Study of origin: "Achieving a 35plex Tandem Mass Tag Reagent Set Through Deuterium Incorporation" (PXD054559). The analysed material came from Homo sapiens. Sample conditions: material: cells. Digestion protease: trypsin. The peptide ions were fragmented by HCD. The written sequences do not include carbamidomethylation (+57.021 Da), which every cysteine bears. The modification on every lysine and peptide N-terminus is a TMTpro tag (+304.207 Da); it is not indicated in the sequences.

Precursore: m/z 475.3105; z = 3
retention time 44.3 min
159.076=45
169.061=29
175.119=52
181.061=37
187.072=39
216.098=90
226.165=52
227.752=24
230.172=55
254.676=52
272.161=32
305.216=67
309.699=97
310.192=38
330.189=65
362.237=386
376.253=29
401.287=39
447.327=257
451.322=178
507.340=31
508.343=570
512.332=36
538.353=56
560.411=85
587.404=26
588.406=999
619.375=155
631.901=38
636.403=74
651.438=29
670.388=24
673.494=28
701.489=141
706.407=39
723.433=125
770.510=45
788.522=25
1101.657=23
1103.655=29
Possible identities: {"GILISQGK": "firm, 99%"}
Modifications: only the fixed ones; Elemental formula: C52[13C]14H116N12[15N]4O17; Calculated mass: 1422.9055 Da; Matched intensity: 80%; Bonds covered: 6 of 7; Protein's organism: Homo sapiens; Residues whose order the peaks leave open: none
Interpreted peaks: int. SQ at 216.098 | y1^2 at 226.165 | y2^2 at 254.676 | cleaved tag at 305.216 | y3-NH3^2 at 310.192 | b1 at 362.237 | a2 at 447.327 | y1 at 451.322 | y2 at 508.343 | a3 at 560.411 | b3 at 588.406 | y3-NH3 at 619.375 | y3 at 636.403 | a4 at 673.494 | b4 at 701.489 | y4-NH3 at 706.407 | y4 at 723.433 | b5-H2O at 770.510 | b5 at 788.522